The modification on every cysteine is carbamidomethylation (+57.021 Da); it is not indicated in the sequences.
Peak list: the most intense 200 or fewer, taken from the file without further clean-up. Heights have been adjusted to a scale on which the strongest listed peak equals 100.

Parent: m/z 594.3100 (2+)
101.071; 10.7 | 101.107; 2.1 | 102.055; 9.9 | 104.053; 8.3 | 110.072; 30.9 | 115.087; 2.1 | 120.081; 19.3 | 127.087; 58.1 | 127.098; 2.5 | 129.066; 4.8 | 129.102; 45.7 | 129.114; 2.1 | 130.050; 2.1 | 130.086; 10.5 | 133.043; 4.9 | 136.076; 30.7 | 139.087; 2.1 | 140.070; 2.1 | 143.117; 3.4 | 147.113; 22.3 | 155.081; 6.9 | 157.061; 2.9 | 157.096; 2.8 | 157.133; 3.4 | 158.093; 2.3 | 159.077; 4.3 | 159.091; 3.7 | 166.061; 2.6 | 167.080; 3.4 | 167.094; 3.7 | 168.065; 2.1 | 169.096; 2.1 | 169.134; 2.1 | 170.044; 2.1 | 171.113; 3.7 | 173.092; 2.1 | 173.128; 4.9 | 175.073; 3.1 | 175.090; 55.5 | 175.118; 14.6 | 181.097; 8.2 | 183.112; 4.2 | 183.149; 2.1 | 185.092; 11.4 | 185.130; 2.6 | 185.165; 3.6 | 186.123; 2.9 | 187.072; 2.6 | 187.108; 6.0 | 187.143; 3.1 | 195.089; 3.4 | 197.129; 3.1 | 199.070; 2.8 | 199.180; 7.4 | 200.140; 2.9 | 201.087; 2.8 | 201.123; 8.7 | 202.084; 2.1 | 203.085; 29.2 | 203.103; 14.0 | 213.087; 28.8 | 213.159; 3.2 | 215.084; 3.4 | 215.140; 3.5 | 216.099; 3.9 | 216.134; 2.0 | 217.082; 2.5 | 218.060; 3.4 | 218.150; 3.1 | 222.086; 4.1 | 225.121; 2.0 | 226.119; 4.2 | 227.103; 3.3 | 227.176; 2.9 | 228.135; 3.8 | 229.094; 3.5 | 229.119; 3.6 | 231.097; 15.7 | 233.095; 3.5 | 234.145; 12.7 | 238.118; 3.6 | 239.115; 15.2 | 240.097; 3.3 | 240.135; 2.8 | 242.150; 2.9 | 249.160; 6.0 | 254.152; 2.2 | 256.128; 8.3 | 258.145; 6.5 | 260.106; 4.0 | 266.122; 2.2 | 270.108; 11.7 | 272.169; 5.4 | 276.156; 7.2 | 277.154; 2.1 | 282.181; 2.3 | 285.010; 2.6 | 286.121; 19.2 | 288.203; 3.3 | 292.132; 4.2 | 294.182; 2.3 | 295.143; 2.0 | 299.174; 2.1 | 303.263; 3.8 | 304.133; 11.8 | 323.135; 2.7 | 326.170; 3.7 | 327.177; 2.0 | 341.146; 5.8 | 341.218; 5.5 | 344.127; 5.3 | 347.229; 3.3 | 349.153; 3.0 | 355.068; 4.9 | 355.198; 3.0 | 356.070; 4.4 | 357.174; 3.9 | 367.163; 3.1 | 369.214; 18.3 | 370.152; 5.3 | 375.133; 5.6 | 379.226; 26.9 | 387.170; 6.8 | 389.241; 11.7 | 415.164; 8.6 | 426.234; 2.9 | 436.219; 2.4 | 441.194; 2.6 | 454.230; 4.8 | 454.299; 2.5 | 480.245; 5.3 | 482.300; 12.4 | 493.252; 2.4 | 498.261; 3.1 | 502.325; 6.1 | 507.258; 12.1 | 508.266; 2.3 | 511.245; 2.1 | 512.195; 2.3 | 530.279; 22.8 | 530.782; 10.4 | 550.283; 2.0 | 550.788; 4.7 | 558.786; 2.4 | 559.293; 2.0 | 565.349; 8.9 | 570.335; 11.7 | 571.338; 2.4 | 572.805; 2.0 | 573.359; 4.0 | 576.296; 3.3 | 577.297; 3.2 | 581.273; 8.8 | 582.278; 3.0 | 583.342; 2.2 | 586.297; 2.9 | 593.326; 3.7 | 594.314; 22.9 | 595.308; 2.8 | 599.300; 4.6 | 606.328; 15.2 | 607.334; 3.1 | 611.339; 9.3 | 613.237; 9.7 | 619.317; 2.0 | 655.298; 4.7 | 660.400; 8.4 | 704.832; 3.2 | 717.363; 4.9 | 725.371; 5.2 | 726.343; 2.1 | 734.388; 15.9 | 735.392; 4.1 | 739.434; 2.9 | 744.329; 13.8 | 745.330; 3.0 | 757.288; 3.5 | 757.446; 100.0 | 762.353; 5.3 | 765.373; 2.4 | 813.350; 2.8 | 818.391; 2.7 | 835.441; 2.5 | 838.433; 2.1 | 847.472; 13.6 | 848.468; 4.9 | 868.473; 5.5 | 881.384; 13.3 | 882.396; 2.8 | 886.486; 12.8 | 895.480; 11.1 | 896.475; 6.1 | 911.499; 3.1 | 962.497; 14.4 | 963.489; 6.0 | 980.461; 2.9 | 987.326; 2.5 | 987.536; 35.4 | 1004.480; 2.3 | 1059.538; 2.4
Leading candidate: AGPDLQVCISK
Match confidence: high
Also possible: none
Modifications: only the fixed ones; Precursor error: +3.2 ppm; Intensity explained: 18%; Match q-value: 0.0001
What each peak is:
m/z 147.113: y1
m/z 234.145: y2
m/z 347.229: y3
m/z 507.258: y4
m/z 606.328: y5
m/z 734.388: y6
m/z 847.472: y7
m/z 962.497: y8
m/z 530.279: y9++
m/z 558.786: y10++
m/z 129.066: b2
m/z 226.119: b3
m/z 341.146: b4
m/z 454.230: b5
m/z 129.102: y1-H2O
m/z 130.086: y1-NH3
m/z 216.134: y2-H2O
m/z 717.363: y6-NH3
m/z 323.135: b4-H2O
m/z 436.219: b5-H2O
m/z 101.071: a2
m/z 426.234: a5
m/z 101.107: immonium K
m/z 133.043: immonium C(cam)
m/z 508.266: y4 iso1
m/z 530.782: y9++ iso1
m/z 559.293: y10++ iso1
m/z 607.334: y5 iso1
m/z 735.392: y6 iso1
m/z 848.468: y7 iso1

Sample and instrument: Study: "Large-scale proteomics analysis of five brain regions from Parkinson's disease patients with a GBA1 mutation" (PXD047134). In terms of species, the sample is from Homo sapiens. For digestion, trypsin was used. Fragmentation was carried out by HCD, with Q Exactive HF as the instrument.